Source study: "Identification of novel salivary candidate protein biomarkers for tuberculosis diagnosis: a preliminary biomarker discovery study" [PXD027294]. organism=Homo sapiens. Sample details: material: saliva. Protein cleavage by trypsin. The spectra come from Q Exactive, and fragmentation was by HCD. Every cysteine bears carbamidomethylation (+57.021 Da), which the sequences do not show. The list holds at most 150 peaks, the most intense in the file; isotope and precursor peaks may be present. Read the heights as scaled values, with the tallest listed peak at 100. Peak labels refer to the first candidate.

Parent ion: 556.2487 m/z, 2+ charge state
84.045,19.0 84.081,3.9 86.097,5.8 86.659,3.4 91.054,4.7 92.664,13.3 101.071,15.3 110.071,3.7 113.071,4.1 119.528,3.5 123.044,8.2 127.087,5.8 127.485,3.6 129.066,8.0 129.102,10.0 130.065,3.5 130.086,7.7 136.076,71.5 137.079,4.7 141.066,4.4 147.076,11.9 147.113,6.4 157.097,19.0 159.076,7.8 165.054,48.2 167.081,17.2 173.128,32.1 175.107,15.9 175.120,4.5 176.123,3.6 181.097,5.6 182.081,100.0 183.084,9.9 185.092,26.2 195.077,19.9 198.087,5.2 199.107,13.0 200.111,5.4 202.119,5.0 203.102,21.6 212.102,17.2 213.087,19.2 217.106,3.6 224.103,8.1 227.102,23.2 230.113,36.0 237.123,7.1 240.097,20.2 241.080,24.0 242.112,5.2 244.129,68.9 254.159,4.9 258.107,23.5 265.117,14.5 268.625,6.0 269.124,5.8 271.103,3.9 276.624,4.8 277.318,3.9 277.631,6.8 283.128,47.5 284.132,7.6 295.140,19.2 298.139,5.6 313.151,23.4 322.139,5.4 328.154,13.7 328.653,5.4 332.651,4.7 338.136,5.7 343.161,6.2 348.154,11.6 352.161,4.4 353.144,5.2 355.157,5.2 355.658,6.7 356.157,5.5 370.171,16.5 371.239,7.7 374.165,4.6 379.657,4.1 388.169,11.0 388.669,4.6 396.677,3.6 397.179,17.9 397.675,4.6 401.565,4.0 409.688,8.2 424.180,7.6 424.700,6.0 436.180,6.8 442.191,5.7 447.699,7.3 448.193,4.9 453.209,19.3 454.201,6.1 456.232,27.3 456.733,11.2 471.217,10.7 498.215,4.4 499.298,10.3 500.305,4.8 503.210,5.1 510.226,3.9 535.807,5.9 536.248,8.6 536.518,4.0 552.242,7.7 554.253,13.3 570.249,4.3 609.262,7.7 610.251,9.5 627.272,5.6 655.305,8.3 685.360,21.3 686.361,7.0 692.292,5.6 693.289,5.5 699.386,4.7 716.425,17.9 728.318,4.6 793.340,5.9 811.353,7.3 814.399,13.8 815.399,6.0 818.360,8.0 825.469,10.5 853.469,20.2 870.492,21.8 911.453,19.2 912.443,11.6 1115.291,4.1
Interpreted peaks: 182.08 = y1 +Y, 283.13 = y2 +T, 258.11 = b2 +QE, 355.16 = b3 +P, 442.19 = b4 +S, 570.25 = b5 +Q, 627.27 = b6 +G, 728.32 = b7 +T, 265.12 = y2-H2O, 240.10 = b2-H2O, 241.08 = b2-NH3, 338.14 = b3-NH3, 424.18 = b4-H2O, 552.24 = b5-H2O, 609.26 = b6-H2O, 811.35 = b8-H2O, 101.07 = a1, 230.11 = a2, 295.14 = int PSQ-H2O, 313.15 = int PSQ, 370.17 = int PSQG, 374.17 = int SQGT, 471.22 = int PSQGT, 84.05 = Imm-E-H2O, 136.08 = Imm-Y, 137.08 = Imm-Y iso1, 183.08 = y1 iso1, 284.13 = y2 iso1
Proposed peptide: QEPSQGTTTY
Confidence in the match: 0.99
Modifications: none
Calculated monoisotopic mass: 1110.4829 Da
Backbone bonds with an ion: 8 of 9
Measured neutral mass: 1110.483 Da